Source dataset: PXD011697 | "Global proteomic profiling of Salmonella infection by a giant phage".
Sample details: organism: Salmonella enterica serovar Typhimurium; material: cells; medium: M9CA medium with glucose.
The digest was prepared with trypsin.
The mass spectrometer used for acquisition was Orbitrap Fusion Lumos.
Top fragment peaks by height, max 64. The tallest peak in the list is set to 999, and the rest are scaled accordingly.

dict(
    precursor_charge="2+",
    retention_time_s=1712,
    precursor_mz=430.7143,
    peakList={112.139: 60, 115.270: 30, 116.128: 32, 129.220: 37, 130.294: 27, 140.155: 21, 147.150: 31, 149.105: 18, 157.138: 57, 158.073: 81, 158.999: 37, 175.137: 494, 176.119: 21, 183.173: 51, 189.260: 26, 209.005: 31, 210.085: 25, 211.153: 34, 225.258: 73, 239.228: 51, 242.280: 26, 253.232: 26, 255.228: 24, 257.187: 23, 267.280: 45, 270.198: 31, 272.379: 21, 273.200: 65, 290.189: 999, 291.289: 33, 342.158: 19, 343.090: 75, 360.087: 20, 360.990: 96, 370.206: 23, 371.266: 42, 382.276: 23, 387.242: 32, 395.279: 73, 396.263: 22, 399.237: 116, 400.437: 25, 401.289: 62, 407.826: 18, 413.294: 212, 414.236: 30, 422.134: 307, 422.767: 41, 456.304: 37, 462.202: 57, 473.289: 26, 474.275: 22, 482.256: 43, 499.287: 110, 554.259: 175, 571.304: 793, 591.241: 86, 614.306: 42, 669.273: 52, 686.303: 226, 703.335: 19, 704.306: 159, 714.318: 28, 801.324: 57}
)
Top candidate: RIEGDDR
Reliability: 99%
Elemental formula: C33H57N13O14
Calculated monoisotopic mass: 859.4148 Da
Precursor error: -0.9 ppm
Intensity explained: 30%
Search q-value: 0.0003
Neutral mass: 859.414 Da
Fragment annotation:
270.198  b2
399.237  b3
462.202  y4
554.259  b5-NH3
571.304  b5
591.241  y5
669.273  b6-NH3
686.303  b6
704.306  y6